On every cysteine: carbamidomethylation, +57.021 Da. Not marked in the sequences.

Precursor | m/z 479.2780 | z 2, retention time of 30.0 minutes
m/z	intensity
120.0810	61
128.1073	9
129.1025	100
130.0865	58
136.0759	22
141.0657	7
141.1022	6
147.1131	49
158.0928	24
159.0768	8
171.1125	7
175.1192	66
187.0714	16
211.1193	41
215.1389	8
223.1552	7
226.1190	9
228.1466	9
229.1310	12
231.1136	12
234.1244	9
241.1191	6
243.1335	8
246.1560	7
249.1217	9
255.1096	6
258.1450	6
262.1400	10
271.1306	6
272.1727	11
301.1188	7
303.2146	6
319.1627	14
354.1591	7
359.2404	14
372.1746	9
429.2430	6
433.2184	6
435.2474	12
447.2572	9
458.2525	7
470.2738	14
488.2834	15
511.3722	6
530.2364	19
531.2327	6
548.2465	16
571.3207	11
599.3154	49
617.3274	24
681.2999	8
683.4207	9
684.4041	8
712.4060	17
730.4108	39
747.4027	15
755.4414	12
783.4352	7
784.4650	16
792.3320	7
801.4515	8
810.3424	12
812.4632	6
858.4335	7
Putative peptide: ARLEEIAR 99%
Mods: none
Formula: C40H72N14O13
Monoisotopic mass: 956.5403 Da
Intensity explained: 38%
Bond coverage: 6 of 7
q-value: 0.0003
Protein match: DNA repair protein RecN (recN, Q73N55)
Location: 530-537
Protein's organism: Treponema denticola
Observed mass: 956.541 Da
Fragment assignments: 175.1192 y_1; 246.1560 y_2; 359.2404 y_3; 488.2834 y_4; 617.3274 y_5; 730.4108 y_6; 228.1466 b_2; 470.2738 b_4; 599.3154 b_5; 712.4060 b_6; 783.4352 b_7; 158.0928 y_1-NH3; 229.1310 y_2-NH3; 435.2474 y_7-NH3^2; 211.1193 b_2-NH3; 571.3207 a_5; 684.4041 a_6; 755.4414 a_7; 372.1746 internal LEE

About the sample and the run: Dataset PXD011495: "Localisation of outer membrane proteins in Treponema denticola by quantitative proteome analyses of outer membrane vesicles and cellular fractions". Sample species: Treponema denticola ATCC 35405. The peptides result from digestion with trypsin. Mass spectrometer: Q Exactive. Fragmentation method: HCD.